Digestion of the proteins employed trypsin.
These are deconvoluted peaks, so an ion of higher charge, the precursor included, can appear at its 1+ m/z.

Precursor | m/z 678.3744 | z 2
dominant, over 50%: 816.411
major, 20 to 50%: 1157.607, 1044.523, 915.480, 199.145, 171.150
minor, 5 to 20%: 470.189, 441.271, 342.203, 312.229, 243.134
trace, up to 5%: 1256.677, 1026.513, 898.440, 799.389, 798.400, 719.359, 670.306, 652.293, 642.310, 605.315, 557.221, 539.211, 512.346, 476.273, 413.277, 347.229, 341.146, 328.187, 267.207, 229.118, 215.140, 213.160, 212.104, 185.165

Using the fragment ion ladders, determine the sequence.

With a charge of 2+, the precursor at m/z 678.3744 amounts to 1354.734 Da as a neutral molecule.

y series, C-terminal residue first, counted from water plus a proton (19.018):
y 347.229: +328.211 = residues not identified by this step
y 476.273: +129.044 = E
y 605.315: +129.042 = E
y 719.359: +114.044 = N
y 816.411: +97.052 = P
y 915.480: +99.069 = V
y 1044.523: +129.043 = E
y 1157.607: +113.084 = L/I
y 1256.677: +99.070 = V
Taking the last y ion from MH+ leaves 99.06 = V

b ladder (N-terminus first), start = proton (1.007):
b2 199.145: +198.138 = a gap consistent with V + V
b3 312.229: +113.084 = L/I
b4 441.271: +129.042 = E

Partial sequence: VVLEVPNEE{328.211}. L is written for L/I.

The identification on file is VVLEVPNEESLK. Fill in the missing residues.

SLK weighs 328.211, for the gap of 328.211.
The peptide's calculated mass is 1354.734 Da.

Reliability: near certain, 99%
Labelled peaks: 347.229 y3 | 476.273 y4 | 605.315 y5 | 719.359 y6 | 816.411 y7 | 915.480 y8 | 1044.523 y9 | 1157.607 y10 | 1256.677 y11 | 199.145 b2 | 312.229 b3 | 441.271 b4 | 798.400 y7-H2O | 799.389 y7-NH3 | 1026.513 y9-H2O | 171.150 a2 | 413.277 a4 | 185.165 VL-CO internal | 212.104 PN internal | 213.160 VL internal | 215.140 LE-CO internal | 229.118 EV internal | 243.134 LE internal | 341.146 PNE internal | 342.203 VLE internal | 470.189 PNEE internal | 557.221 PNEES internal | 670.306 PNEESL internal